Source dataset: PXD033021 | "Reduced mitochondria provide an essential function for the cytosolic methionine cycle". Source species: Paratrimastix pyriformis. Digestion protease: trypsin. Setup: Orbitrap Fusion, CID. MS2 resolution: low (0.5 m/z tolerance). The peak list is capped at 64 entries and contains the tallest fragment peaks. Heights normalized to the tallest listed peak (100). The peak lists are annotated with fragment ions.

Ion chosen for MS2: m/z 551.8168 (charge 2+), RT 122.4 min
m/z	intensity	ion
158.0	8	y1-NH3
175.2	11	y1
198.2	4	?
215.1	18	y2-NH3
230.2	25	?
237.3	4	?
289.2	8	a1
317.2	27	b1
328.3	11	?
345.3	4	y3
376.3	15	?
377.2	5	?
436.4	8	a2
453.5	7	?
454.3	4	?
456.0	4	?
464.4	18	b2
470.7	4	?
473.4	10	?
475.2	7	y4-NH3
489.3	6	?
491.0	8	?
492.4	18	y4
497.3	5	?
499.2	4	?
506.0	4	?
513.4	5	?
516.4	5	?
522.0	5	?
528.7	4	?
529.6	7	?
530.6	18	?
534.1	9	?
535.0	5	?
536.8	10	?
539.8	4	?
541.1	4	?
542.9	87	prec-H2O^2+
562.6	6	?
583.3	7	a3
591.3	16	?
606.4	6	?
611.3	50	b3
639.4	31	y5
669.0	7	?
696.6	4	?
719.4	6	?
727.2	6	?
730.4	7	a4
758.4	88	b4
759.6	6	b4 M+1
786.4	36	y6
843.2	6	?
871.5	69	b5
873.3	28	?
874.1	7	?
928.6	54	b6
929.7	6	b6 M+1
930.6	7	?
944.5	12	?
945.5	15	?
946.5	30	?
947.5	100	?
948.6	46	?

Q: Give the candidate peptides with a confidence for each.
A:
#1 [+229.1629]-SFFFLGR (confidence 0.99)

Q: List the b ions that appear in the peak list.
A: b1, b2, b3, b4, b5 and b6.

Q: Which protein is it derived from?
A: Smad nuclear-interacting protein 1 (PAPYR_8050, A0ABQ8UBJ4), residues 294 to 300.

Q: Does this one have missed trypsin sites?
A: Zero missed sites.